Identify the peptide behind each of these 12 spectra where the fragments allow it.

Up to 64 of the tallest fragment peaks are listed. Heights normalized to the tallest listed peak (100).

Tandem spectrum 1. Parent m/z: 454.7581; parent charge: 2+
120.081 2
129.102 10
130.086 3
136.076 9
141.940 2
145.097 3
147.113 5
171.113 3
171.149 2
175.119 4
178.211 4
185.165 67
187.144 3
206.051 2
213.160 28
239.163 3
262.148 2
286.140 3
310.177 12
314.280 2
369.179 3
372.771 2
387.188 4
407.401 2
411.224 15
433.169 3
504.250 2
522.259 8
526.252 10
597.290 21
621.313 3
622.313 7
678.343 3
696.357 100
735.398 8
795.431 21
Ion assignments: 147.113 y1 +K, 310.177 y2 +Y, 411.224 y3 +T, 526.252 y4 +D, 597.290 y5 +A, 696.357 y6 +V, 795.431 y7 +V, 213.160 b2 +LV, 129.102 y1-H2O, 130.086 y1-NH3, 678.343 y6-H2O, 185.165 a2, 171.113 int(VA), 286.140 int(VAD), 387.188 int(VADT), 136.076 imm(Y)
Possible identities: {"LVVADTYK": "almost certain"}
Chemical formula: C42H69N9O13 | Calculated monoisotopic mass: 907.5015 Da | Cleavages seen: 7 of 7 | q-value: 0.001

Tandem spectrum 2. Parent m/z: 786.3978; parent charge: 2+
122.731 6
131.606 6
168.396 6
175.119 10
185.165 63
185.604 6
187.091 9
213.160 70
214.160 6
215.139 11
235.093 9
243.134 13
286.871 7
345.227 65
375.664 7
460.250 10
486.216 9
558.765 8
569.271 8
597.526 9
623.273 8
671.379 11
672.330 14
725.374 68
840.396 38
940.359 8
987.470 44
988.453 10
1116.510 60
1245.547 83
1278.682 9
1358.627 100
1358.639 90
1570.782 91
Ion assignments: 175.119 y1 +R, 345.227 y3 +GL, 460.250 y4 +D, 725.374 y6 +HQ, 840.396 y7 +D, 987.470 y8 +F, 1116.510 y9 +E, 558.765 y9++, 1245.547 y10 +E, 623.273 y10++, 1358.639 y11 +L, 213.160 b2 +VI, 185.165 a2, 1570.782 p, 215.139 int(LE-CO), 243.134 int(LE)
Possible identities: {"VILEEFDHQDGLR selected as M+1": "almost certain"}
Chemical formula: C69H107N19O23 | Calculated monoisotopic mass: 1569.7787 Da | Cleavages seen: 9 of 12 | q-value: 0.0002

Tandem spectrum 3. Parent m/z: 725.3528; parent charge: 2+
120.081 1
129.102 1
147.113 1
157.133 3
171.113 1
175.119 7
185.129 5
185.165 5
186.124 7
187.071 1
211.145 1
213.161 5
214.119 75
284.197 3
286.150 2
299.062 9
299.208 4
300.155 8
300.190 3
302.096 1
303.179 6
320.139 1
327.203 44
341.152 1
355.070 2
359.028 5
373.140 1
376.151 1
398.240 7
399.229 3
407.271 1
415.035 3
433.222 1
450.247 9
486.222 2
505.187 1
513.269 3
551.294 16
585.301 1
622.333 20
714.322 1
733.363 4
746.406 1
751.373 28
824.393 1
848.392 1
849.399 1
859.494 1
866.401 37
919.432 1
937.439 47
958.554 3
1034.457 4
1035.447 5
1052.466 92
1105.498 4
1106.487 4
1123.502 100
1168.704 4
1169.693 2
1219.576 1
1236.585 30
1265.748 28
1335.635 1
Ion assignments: 175.119 y1 +R, 303.179 y2 +Q, 450.247 y3 +F, 551.294 y4 +T, 622.333 y5 +A, 751.373 y6 +E, 866.401 y7 +D, 937.439 y8 +A, 1052.466 y9 +D, 1123.502 y10 +A, 1236.585 y11 +L, 214.119 b2 +(+43.01)-AV, 327.203 b3 +L, 398.240 b4 +A, 513.269 b5 +D, 286.150 y2-NH3, 433.222 y3-NH3, 733.363 y6-H2O, 848.392 y7-H2O, 919.432 y8-H2O, 1034.457 y9-H2O, 1035.447 y9-NH3, 1105.498 y10-H2O, 186.124 a2, 299.208 a3, 157.133 int(LA-CO), 185.129 int(LA), 185.165 int(VL-CO), 187.071 int(AD), 213.161 int(VL), 284.197 int(VLA), 300.155 int(LAD), 302.096 int(DAD), 120.081 imm(F)
Possible identities: {"(+43.01)-AVLADADEATFQR": "highly likely"}
Chemical formula: C61H96N18O23 | Calculated monoisotopic mass: 1448.6896 Da | Cleavages seen: 11 of 12 | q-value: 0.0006

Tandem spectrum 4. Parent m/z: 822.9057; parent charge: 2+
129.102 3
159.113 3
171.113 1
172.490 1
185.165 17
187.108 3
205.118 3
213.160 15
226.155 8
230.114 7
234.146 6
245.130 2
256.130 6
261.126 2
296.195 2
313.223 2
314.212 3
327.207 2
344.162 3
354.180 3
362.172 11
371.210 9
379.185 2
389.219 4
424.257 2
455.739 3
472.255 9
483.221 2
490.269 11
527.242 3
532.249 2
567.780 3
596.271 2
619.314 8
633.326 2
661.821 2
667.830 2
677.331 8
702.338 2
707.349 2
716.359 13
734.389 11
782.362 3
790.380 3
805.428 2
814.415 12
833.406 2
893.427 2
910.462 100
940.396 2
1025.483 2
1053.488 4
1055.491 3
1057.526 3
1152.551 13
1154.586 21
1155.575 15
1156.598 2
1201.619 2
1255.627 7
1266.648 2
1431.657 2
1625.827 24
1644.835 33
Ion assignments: 205.118 y2 +VS, 379.185 y4 +SS, 814.415 y8, 1055.491 y11 +GSP, 1431.657 y14 +TQM(+15.99), 213.160 b2 +VL, 314.212 b3 +T, 1152.551 b11, 633.326 b12++ +I, 187.108 y2-H2O, 296.195 b3-H2O, 424.257 b4-H2O, 532.249 b10-H2O++, 567.780 b11-H2O++, 667.830 b13-H2O++, 185.165 a2
Possible identities: {"VLTQM(+15.99)GSPHNAISSVS selected as M+1": "about even"}

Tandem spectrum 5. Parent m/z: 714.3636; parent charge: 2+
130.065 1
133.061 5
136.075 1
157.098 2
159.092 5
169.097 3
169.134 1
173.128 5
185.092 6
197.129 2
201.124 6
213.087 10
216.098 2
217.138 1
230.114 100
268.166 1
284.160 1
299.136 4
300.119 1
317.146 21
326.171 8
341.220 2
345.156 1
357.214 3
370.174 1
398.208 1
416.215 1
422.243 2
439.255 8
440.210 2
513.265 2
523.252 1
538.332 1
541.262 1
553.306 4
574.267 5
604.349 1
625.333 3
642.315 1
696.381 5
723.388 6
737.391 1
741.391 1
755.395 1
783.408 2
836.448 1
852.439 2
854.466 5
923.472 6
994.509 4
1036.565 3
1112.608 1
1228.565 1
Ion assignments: 133.061 y1 +N, 230.114 y2 +P, 317.146 y3 +S, 574.267 y5 +WA, 201.124 b2 +VT, 416.215 b4 +TN, 513.265 b5 +P, 854.466 b8 +VEL, 213.087 y2-NH3, 299.136 y3-H2O, 300.119 y3-NH3, 370.174 y4-H2O, 994.509 y9-H2O, 284.160 b3-H2O, 398.208 b4-H2O, 836.448 b8-H2O, 173.128 a2, 157.098 int(SP-CO), 169.134 int(PV-CO), 185.092 int(SP), 197.129 int(PV), 216.098 int(TN), 326.171 int(PVE), 345.156 int(WAS), 439.255 int(PVEL), 625.333 int(PVELW), 159.092 imm(W)
Possible identities: {"VTTNPVELWASPN": "almost certain"}
Chemical formula: C64H98N16O21 | Calculated monoisotopic mass: 1426.7092 Da | Cleavages seen: 7 of 12 | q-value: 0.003 | Cleavage: one end was not made by the enzyme

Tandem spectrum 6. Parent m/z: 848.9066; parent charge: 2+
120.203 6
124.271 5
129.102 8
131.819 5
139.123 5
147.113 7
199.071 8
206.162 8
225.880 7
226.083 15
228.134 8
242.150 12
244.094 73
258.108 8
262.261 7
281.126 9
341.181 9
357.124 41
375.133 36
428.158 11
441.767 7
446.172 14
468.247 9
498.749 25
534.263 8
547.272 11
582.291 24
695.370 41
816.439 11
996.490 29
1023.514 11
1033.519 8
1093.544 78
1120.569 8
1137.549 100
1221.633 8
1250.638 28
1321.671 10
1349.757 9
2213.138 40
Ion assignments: 147.113 y1 +K, 468.247 y4 +ASY, 582.291 y5 +N, 695.370 y6 +L, 1023.514 y9 +DNV, 1137.549 y10 +N, 1250.638 y11 +I, 1321.671 y12 +A, 244.094 b2 +EN, 375.133 b3 +M, 446.172 b4 +A, 129.102 y1-H2O, 226.083 b2-H2O, 357.124 b3-H2O, 428.158 b4-H2O, 228.134 int(IN)
Possible identities: {"ENMAINDNVLNASYK selected as M+1": "almost certain"}
Chemical formula: C71H114N20O26S | Calculated monoisotopic mass: 1694.7934 Da | Cleavages seen: 9 of 14 | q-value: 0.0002

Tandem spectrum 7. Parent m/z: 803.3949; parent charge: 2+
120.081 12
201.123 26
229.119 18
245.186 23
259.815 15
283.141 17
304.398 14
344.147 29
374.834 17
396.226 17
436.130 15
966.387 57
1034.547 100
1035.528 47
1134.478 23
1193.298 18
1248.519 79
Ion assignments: 245.186 y2 +IL, 966.387 b8, 1134.478 b10 +PA, 1248.519 b11 +N, 283.141 int(PAN), 396.226 int(PANI), 120.081 imm(F)
Possible identities: {"AFKEN(+0.98)MEDPANIIL": "more likely than not"}

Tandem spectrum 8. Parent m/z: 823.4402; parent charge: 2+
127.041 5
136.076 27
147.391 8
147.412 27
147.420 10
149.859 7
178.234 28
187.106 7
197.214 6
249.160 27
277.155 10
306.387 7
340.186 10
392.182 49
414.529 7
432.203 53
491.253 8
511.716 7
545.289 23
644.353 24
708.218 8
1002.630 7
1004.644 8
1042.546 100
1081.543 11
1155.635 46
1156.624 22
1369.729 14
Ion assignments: 432.203 y3 +PC(+57.02)R, 545.289 y4 +L, 644.353 y5 +V, 1042.546 y9, 1155.635 y10 +I, 1369.729 y12 +DV, 277.155 b2 +YL, 392.182 b3 +D, 491.253 b4 +V, 249.160 a2, 136.076 imm(Y)
Possible identities: {"YLDVIGNNIVLPC(+57.02)R": "almost certain"}
Chemical formula: C73H120N20O21S | Calculated monoisotopic mass: 1644.8658 Da | Cleavages seen: 7 of 13 | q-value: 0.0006 | Cleavage: one end was not made by the enzyme

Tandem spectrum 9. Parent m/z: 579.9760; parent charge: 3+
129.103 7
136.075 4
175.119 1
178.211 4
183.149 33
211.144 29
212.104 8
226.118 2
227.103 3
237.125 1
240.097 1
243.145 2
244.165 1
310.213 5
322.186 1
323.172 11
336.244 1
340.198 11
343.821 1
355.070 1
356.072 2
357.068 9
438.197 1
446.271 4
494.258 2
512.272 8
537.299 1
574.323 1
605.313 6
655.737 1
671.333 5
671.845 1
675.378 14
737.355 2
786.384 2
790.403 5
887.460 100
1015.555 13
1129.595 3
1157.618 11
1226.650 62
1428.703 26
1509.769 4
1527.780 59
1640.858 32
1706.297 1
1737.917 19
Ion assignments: 175.119 y1 +R, 446.271 y4 +SLA, 574.323 y5 +Q, 675.378 y6 +T, 790.403 y7 +D, 887.460 y8 +P, 1015.555 y9 +K, 1129.595 y10 +N, 1226.650 y11 +P, 671.333 y12++ +D, 1428.703 y13 +S, 1527.780 y14 +V, 1640.858 y15 +L, 211.144 b2 +PL, 310.213 b3 +V, 512.272 b5 +SD, 605.313 y11-NH3++, 1509.769 y14-H2O, 494.258 b5-H2O, 183.149 a2, 1737.917 p, 212.104 int(PN), 243.145 int(NK), 340.198 int(PNK)
Possible identities: {"PLVSDPNKPDTQSLAR": "almost certain"}
Chemical formula: C74H124N22O26 | Calculated monoisotopic mass: 1736.9057 Da | Cleavages seen: 13 of 15 | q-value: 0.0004

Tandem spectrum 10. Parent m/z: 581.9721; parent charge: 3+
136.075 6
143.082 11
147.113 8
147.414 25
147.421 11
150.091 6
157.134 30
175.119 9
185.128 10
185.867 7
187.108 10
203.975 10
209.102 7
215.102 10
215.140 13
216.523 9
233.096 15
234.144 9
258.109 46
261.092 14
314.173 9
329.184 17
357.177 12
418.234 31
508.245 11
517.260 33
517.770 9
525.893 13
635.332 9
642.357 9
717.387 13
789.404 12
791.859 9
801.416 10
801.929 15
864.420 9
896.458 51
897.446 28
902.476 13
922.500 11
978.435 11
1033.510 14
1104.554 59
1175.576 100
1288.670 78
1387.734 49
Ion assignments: 175.119 y1 +R, 717.387 y7, 1033.510 y9 +H(+15.99)Y, 517.260 y9++, 1104.554 y10 +A, 1175.576 y11 +A, 1288.670 y12 +L, 1387.734 y13 +V, 801.416 y15++ +DV, 143.082 b2 +AA, 258.109 b3 +D, 357.177 b4 +V, 508.245 y9-H2O++, 329.184 a4, 157.134 int(LA-CO), 185.128 int(LA), 187.108 int(DV-CO), 215.102 int(DV), 314.173 int(DVV), 136.075 imm(Y)
Possible identities: {"AADVVLAAH(+15.99)YASEAALR": "less likely"}

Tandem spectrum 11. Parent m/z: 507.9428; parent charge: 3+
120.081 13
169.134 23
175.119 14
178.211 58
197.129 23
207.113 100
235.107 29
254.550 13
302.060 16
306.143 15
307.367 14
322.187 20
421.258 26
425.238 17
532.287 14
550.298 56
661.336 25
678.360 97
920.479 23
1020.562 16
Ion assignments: 175.119 y1 +R, 322.187 y2 +F, 421.258 y3 +V, 550.298 y4 +E, 678.360 y5 +Q, 920.479 y7 +EL, 235.107 b2 +SF, 306.143 b3 +A, 532.287 y4-H2O, 661.336 y5-NH3, 207.113 a2, 169.134 int(PV-CO), 197.129 int(PV), 425.238 int(PVVE), 120.081 imm(F)
Possible identities: {"SFAPVVELQEVFR selected as M+1": "almost certain"}
Chemical formula: C71H109N17O20 | Calculated monoisotopic mass: 1519.8035 Da | Cleavages seen: 8 of 12 | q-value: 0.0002

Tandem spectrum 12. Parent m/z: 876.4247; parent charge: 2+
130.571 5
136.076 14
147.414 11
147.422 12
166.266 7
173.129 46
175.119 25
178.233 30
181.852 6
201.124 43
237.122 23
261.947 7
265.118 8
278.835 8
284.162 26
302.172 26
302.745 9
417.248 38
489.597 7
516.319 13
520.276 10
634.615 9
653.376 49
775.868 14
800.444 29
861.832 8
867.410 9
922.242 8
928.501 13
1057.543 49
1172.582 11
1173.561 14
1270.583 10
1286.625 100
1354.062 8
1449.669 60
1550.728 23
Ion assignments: 175.119 y1 +R, 417.248 y3 +LE, 516.319 y4 +V, 653.376 y5 +H, 800.444 y6 +F, 928.501 y7 +Q, 1057.543 y8 +E, 1172.582 y9 +D, 1286.625 y10 +N, 1449.669 y11 +Y, 1550.728 y12 +T, 775.868 y12++, 201.124 b2 +SL, 302.172 b3 +T, 520.276 y8-H2O++, 284.162 b3-H2O, 173.129 a2, 867.410 p-NH3++, 237.122 int(TY-CO), 265.118 int(TY), 136.076 imm(Y)
Possible identities: {"SLTYNDEQFHVLER selected as M+1": "almost certain"}
Chemical formula: C77H115N21O26 | Calculated monoisotopic mass: 1749.8322 Da | Cleavages seen: 11 of 13 | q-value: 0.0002

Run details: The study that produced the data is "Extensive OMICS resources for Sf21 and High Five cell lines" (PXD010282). The study covers Spodoptera frugiperda and Trichoplusia ni. The proteins underwent trypsin digestion. Multiply charged fragments may be listed at their singly charged m/z, since the data were charge-deconvoluted.